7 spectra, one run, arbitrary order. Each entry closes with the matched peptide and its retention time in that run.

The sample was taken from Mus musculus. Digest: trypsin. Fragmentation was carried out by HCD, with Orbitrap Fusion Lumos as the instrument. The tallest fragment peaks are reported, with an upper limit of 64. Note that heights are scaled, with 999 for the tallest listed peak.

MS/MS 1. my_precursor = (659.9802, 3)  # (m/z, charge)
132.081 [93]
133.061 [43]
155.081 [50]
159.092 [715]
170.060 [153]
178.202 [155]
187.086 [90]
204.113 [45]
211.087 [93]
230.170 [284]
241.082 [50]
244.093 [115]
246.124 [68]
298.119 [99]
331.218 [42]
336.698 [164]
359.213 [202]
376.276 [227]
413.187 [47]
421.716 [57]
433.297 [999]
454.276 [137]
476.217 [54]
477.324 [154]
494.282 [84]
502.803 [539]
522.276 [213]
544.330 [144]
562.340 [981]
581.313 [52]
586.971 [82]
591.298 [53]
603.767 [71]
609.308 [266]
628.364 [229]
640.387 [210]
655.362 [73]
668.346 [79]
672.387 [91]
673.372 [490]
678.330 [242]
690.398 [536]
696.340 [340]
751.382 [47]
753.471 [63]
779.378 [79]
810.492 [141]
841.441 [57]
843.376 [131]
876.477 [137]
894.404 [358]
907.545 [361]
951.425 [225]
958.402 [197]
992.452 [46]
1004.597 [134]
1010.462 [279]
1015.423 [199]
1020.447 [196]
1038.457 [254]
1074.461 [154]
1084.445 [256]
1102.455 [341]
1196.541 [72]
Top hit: (+229.16)-EYSSM(+15.99)DGSWQEGK(+229.16) [99%]
Ion assignments:
- y2, 433.297
- y3, 562.340
- Imm-W, 159.092
- y4, 690.398
- y4-17, 673.372
- b6-64, 894.404
- b8, 1102.455
- b4, 696.340
- whole tag, 230.170
- b3, 609.308
- b8-18, 1084.445
- b8-64, 1038.457
- b4-18, 678.330
- y1, 376.276
- b7-64, 951.425
- b2, 522.276
- b1, 359.213
- b7, 1015.423
- b6, 958.402
- y4-18(2+), 336.698
- a8, 1074.461
- y3-18, 544.330
- y5, 876.477
- b5, 843.376
- y4-18, 672.387
- a2, 494.282
- b5-64, 779.378
- a4, 668.346
- b3-18, 591.298
- a3, 581.313
- a1, 331.218
Retention time: 45.6 min

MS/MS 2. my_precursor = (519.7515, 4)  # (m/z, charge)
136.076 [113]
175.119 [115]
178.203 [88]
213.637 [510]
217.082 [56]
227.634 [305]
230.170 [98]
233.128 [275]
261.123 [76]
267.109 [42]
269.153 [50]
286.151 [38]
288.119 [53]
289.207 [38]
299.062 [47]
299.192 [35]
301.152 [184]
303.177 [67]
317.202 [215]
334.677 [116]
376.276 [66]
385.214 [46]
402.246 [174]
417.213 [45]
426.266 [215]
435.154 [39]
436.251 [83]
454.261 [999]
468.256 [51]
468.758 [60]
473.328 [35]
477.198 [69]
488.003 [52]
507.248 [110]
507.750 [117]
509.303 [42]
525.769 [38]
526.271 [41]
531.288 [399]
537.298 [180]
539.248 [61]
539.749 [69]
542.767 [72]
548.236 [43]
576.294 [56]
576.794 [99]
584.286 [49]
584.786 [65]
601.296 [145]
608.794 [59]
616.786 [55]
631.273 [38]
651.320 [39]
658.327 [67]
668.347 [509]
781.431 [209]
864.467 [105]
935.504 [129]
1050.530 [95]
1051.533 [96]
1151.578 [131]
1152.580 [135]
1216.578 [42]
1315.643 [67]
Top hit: (+229.16)-SHM(+15.99)PYTDAM(+15.99)IHEVQR [99%]
Ion assignments:
- b2, 454.261
- y5, 668.347
- y4, 531.288
- b2(2+), 227.634
- int(PY-28), 233.128
- a2, 426.266
- b1, 317.202
- y6, 781.431
- b3(2+), 301.152
- b3-64, 537.298
- y3, 402.246
- b3, 601.296
- y10-64 M+1, 1152.580
- y10-64, 1151.578
- y8-64, 935.504
- y5(2+), 334.677
- y1, 175.119
- Imm-Y, 136.076
- y7-64, 864.467
- whole tag, 230.170
- y9-64 M+1, 1051.533
- y9-64, 1050.530
- b2-18, 436.251
- int(PY), 261.123
- int(PYTD), 477.198
- b7(2+) M+1, 539.749
- y2, 303.177
- b7(2+), 539.248
- int(TD), 217.082
- int(TDA), 288.119
- int(PYTDA), 548.236
- int(HE), 267.109
- y5-17, 651.320
- int(TDAM(+15.99)), 435.154
- a1, 289.207
- y2-17, 286.151
Retention time: 28.8 min

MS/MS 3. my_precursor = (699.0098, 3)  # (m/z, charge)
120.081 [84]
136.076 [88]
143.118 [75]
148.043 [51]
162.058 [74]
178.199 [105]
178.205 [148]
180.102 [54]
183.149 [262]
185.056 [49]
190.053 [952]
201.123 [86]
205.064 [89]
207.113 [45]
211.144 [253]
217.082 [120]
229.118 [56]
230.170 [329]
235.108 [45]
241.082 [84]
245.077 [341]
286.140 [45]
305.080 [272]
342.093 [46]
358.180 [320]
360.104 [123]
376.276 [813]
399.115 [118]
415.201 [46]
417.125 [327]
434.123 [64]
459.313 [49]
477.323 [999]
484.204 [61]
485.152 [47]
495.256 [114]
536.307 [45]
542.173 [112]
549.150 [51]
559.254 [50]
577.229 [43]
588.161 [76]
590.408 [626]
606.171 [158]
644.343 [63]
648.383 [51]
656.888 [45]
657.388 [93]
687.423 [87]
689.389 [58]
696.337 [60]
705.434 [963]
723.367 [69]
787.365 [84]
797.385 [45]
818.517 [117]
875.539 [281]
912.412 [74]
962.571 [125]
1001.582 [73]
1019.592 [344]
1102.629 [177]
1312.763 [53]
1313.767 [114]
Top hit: (+42.01)-M(+15.99)DEDGLPLM(+15.99)GSGIDLTK(+229.16) [99%]
Ion assignments:
- y2, 477.323
- y4, 705.434
- b1, 190.053
- y1, 376.276
- y3, 590.408
- y8, 1019.592
- int(DE), 245.077
- whole tag, 230.170
- int(DEDG), 417.125
- int(PLM(+15.99)), 358.180
- y6, 875.539
- b2, 305.080
- int(LP-28), 183.149
- int(LP), 211.144
- y9-64, 1102.629
- b5, 606.171
- y7, 962.571
- int(DED), 360.104
- int(DE-28), 217.082
- y5, 818.517
- b5-64, 542.173
- int(M(+15.99)G), 205.064
- y4-18, 687.423
- int(ID-28), 201.123
- b2-64, 241.082
- b5-18, 588.161
- a1, 162.058
- y8-18, 1001.582
- b3, 434.123
- int(ID), 229.118
- y11-64, 1312.763
- b4, 549.150
- int(PLM(+15.99)GSG), 559.254
- y2-18, 459.313
- b4-64, 485.152
- int(DED-18), 342.093
- int(PLM(+15.99)G), 415.201
- int(DGL), 286.140
Retention time: 65.6 min

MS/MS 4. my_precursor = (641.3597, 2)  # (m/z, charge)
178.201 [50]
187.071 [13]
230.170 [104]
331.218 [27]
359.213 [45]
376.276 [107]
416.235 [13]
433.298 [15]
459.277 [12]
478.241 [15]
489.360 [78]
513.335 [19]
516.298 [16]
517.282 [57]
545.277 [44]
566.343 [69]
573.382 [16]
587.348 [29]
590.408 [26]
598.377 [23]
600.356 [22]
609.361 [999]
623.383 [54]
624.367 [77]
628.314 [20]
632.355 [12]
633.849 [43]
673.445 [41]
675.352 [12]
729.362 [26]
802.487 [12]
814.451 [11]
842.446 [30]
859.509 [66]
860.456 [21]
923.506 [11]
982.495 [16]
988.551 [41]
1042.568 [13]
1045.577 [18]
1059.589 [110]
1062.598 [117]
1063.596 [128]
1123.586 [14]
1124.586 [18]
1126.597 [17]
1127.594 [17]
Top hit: (+229.16)-EGEM(+15.99)TLK(+229.16) [99%]
Ion assignments:
- prec-64(2+), 609.361
- y1, 376.276
- whole tag, 230.170
- y2, 489.360
- y6-64, 859.509
- a3, 517.282
- b1, 359.213
- b3, 545.277
- y4-64, 673.445
- b6-64, 842.446
- a1, 331.218
- y3, 590.408
- b5-64, 729.362
- b4-64, 628.314
- y3-17, 573.382
- b2, 416.235
- y5-64, 802.487
- prec-18(2+), 632.355
- y6, 923.506
Retention time: 32.4 min

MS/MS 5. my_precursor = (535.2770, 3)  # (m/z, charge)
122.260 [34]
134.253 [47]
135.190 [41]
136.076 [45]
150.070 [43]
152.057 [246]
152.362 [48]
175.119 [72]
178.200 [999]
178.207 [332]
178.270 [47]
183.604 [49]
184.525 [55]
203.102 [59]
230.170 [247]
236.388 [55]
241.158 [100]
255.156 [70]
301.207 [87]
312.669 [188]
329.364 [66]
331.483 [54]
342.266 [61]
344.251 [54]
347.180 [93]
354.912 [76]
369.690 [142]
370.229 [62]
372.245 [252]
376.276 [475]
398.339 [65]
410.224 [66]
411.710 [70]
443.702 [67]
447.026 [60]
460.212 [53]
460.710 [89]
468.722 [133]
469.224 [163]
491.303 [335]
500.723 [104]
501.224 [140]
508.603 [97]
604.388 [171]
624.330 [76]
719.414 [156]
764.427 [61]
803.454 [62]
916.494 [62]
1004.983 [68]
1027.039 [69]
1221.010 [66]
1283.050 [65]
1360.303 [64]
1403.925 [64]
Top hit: (+229.16)-AAHDNM(+15.99)DIDK(+229.16) [99%]
Ion assignments:
- y1, 376.276
- y2, 491.303
- b2, 372.245
- whole tag, 230.170
- b4(2+), 312.669
- y3, 604.388
- y4, 719.414
- b5(2+), 369.690
- b7(2+), 500.723
- b1, 301.207
- b4, 624.330
- b3(2+), 255.156
- y6-64, 916.494
- a2, 344.251
Retention time: 24.0 min

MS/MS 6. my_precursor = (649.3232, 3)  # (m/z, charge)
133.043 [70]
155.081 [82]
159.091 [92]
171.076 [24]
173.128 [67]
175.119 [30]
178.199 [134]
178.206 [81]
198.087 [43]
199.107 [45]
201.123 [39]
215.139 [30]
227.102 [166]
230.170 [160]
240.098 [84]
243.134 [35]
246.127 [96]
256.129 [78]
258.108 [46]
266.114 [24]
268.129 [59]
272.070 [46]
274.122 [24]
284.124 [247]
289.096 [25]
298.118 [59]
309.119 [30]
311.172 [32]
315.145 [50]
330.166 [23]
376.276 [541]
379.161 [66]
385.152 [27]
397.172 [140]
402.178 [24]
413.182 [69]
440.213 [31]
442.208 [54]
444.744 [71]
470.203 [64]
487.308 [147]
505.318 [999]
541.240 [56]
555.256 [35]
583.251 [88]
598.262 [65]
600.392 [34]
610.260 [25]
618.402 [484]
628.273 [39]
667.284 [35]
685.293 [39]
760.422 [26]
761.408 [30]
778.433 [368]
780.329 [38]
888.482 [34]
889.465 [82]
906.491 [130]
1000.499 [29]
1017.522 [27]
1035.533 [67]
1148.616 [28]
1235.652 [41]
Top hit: (+42.01)-AGPEWQSLEQC(+57.02)LEK(+229.16) [99%]
Ion assignments:
- y2, 505.318
- y1, 376.276
- y3, 618.402
- y4, 778.433
- int(GPE), 284.124
- int(PE), 227.102
- whole tag, 230.170
- y2-18, 487.308
- b4, 397.172
- y5, 906.491
- int(C(+57.02)L-28), 246.127
- Imm-W, 159.091
- b5, 583.251
- int(EQ-18), 240.098
- y5-17, 889.465
- int(GP), 155.081
- y5-18(2+), 444.744
- Imm-C(cam), 133.043
- int(PEW), 413.182
- int(SL-28), 173.128
- y6, 1035.533
- b4-18, 379.161
- int(GPEW), 470.203
- b3, 268.129
- int(PEWQ), 541.240
- int(WQ), 315.145
- int(EQ), 258.108
- int(PE-28), 199.107
- y8, 1235.652
- int(PEWQS), 628.273
- int(SL), 201.123
- b7-18, 780.329
- int(LE), 243.134
- a5, 555.256
- y5-18, 888.482
- y3-18, 600.392
- int(LE-28), 215.139
- y4-17, 761.408
- y7, 1148.616
- y6-18, 1017.522
- y4-18, 760.422
- int(QC(+57.02)), 289.096
- int(GPE-18), 266.114
- b2, 171.076
- int(WQS), 402.178
- int(C(+57.02)L), 274.122
- int(SLE), 330.166
Retention time: 71.8 min

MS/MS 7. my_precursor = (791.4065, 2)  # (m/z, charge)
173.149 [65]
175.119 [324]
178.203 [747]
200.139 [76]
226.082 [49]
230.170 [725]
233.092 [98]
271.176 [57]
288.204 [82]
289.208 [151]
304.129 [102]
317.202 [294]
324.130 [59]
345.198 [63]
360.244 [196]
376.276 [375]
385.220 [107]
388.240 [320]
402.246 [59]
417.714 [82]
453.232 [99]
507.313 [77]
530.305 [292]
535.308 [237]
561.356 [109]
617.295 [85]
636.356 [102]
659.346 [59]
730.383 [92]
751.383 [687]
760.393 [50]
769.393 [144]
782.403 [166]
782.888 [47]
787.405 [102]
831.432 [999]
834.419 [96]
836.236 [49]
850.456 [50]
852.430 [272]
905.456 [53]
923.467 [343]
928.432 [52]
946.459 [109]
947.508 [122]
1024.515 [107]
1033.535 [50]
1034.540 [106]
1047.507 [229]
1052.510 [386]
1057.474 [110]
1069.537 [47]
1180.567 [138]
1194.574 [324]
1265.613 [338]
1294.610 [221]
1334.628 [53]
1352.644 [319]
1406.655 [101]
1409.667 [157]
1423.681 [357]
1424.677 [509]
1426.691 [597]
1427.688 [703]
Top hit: (+229.16)-SAFTDTAEQNIR [99%]
Ion assignments:
- y7, 831.432
- whole tag, 230.170
- b5, 751.383
- b8, 1052.510
- b7, 923.467
- y11, 1265.613
- y1, 175.119
- y10, 1194.574
- b2, 388.240
- b1, 317.202
- y4, 530.305
- b6, 852.430
- b3, 535.308
- y9, 1047.507
- b10, 1294.610
- a2, 360.244
- prec-18(2+), 782.403
- a1, 289.208
- b9, 1180.567
- y8, 946.459
- a8, 1024.515
- y3-17, 385.220
- b4, 636.356
- b6-18, 834.419
- y6, 730.383
- y2, 288.204
- a3, 507.313
- y3, 402.246
- y5, 659.346
- y2-17, 271.176
- b7-18, 905.456
- prec-17(2+), 782.888
Retention time: 46.6 min